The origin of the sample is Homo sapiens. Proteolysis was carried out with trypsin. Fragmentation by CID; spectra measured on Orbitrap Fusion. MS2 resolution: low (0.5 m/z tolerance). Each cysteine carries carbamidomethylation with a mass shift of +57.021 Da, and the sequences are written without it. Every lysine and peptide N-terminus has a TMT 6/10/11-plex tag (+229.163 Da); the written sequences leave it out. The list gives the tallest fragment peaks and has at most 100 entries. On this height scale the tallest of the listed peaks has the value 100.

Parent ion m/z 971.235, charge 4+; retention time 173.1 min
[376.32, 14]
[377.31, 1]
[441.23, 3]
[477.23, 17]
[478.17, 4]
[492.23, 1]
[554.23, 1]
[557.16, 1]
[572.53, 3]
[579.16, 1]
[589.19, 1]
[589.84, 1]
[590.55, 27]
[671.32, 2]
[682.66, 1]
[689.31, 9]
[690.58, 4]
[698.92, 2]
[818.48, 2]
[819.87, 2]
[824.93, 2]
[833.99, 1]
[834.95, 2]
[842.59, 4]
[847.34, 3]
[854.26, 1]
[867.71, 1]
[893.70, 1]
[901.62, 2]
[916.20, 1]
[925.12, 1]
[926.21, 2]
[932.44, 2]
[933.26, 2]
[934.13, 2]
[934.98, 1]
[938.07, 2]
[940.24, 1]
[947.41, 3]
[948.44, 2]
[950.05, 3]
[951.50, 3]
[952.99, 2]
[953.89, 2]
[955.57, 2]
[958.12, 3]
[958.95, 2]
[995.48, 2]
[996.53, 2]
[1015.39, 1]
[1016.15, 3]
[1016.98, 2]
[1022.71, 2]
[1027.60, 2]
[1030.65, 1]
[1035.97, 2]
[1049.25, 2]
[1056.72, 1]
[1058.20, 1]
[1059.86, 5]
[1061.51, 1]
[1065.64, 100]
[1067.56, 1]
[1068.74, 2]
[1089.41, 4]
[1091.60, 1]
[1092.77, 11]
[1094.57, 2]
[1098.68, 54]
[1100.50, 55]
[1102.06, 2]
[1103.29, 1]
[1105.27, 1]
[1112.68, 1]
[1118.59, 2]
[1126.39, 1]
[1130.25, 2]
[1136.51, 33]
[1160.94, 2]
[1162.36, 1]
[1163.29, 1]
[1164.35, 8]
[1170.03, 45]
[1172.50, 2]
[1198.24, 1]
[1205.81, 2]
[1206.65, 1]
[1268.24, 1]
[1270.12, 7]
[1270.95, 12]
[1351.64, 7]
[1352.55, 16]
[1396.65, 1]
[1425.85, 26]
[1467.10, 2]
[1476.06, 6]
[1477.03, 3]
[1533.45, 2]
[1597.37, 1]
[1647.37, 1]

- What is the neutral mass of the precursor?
  Evaluating 4 × (m/z − 1.00728) gives 3880.911 Da.

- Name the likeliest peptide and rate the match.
  1) FSDAGQPMSFVLEFHFEPNEYFTNEVLTK (high)

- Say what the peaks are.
  376.32: y1 | 477.23: y2 | 478.17: y2 M+1 | 572.53: y3-H2O | 590.55: y3 | 689.31: y4 or b5-H2O | 842.59: y12(2+) | 1100.50: b17(2+) | 1102.06: y26(3+) | 1205.81: b19(2+) | 1270.12: b20(2+) | 1351.64: b21(2+)

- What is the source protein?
  Nucleosome assembly protein 1-like 1 (NAP1L1, P55209), residues 203 to 231.